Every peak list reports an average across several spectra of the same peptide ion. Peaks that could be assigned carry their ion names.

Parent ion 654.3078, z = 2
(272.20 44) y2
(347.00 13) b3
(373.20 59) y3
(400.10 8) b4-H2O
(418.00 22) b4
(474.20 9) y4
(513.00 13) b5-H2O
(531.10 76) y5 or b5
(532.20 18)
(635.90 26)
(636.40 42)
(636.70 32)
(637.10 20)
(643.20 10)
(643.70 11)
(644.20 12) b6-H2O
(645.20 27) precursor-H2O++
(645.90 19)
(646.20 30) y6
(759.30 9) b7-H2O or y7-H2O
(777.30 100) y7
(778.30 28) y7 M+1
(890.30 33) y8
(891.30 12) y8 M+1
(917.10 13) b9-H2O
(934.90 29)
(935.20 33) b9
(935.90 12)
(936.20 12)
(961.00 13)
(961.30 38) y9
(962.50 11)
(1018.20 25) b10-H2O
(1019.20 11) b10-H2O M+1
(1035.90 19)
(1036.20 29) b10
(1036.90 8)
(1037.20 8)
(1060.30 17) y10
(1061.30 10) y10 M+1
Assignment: SC(cam)VAIMDGTTPR
Certainty: very high, 99%
Share of listed intensity explained: 70%; From protein: Chaperone protein DnaK (dnaK, P0A6Y8)

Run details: Sample source (organism): Escherichia coli. For these spectra the fragmentation method was CID. Fragment m/z values are accurate only to about 0.5.